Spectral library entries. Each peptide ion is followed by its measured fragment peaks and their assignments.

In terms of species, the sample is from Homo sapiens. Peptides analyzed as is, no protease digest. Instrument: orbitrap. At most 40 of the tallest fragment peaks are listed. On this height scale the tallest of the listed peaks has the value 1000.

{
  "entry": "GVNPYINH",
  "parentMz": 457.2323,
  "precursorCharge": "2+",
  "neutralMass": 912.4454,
  "ms2": {"70.066": [240, "imm. P"],"72.082": [242, "imm. V"],"74.061": 34,"84.082": 114,"86.097": [220, "imm. L/I"],"87.056": [347, "imm. N"],"110.072": [150, "imm. H"],"120.081": 44,"129.103": [1000, "a2"],"136.076": [294, "imm. Y"],"156.077": [216, "y1"],"157.098": [292, "b2"],"157.134": 47,"165.055": 29,"173.128": 44,"182.082": 50,"212.103": [36, "internal-NP"],"226.117": 33,"233.129": [57, "internal-PY-CO"],"252.110": [62, "y2-H2O"],"253.094": [59, "y2-NH3"],"261.123": [99, "internal-PY"],"270.120": [267, "y2"],"271.108": 80,"271.140": [62, "b3"],"299.103": 45,"325.213": 27,"341.153": 55,"362.159": 154,"366.177": [55, "y3-NH3"],"374.205": [43, "internal-PYI"],"375.164": [59, "internal-NPY"],"383.204": [241, "y3"],"488.254": [100, "internal-NPYI"],"546.269": [111, "y4"],"583.369": 31,"625.308": 31,"626.290": [60, "y5-NH3"],"643.323": [509, "y5"],"757.362": [38, "y6"]}
}
Est. probability: 0.99